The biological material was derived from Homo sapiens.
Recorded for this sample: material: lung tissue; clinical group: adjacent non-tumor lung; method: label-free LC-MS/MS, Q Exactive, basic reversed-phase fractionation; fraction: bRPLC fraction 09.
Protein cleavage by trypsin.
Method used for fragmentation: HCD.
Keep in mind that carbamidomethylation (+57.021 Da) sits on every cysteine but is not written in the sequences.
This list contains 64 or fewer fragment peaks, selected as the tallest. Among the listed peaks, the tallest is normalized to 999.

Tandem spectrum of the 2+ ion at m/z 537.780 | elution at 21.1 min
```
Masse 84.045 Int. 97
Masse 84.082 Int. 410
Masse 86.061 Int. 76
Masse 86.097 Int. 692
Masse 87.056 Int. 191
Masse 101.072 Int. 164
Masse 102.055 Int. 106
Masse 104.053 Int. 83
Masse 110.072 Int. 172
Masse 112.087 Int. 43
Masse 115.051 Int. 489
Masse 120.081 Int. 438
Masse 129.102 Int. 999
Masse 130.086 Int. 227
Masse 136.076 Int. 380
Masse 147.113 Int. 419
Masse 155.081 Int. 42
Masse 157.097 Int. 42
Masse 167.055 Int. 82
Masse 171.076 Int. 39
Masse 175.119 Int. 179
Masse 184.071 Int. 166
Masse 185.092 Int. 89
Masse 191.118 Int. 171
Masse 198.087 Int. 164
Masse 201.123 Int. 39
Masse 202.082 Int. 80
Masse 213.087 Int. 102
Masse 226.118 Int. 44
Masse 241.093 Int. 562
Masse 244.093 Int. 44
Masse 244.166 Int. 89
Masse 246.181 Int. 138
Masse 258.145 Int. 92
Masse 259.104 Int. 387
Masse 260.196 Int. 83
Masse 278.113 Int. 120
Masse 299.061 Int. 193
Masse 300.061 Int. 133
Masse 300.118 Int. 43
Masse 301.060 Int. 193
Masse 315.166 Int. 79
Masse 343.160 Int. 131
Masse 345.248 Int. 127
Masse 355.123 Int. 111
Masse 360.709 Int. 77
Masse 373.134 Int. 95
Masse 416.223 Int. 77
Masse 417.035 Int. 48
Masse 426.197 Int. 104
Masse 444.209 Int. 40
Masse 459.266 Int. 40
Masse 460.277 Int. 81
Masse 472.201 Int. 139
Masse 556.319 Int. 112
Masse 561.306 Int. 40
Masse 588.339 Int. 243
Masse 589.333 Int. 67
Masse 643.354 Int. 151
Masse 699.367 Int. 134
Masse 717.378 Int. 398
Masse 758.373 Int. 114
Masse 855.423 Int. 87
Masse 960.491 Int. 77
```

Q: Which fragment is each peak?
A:
y1 +K: 147.11
y2 +V: 246.18
y3 +V: 345.25
y4 +D: 460.28
y6 +GA: 588.34
y7 +E: 717.38
y10 +SGV: 960.49
b1 +[Carbamyl]-A: 115.05
b2 +S: 202.08
b3 +G: 259.10
y1-H2O: 129.10
y1-NH3: 130.09
y7-H2O: 699.37
b2-H2O: 184.07
b3-H2O: 241.09
a1: 87.06
internal-GAD: 244.09
internal-GVEG: 343.16
internal-EGAD: 373.13
immonium E-H2O: 84.05
immonium K-NH3: 84.08
immonium E: 102.06

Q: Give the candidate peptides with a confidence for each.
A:
  [Carbamyl]-ASGVEGADVVK (confidence 0.90)

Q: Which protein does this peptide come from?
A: Hexokinase-1 (HK1, P19367), residues 177 to 187.

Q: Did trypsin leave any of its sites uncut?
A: No, none.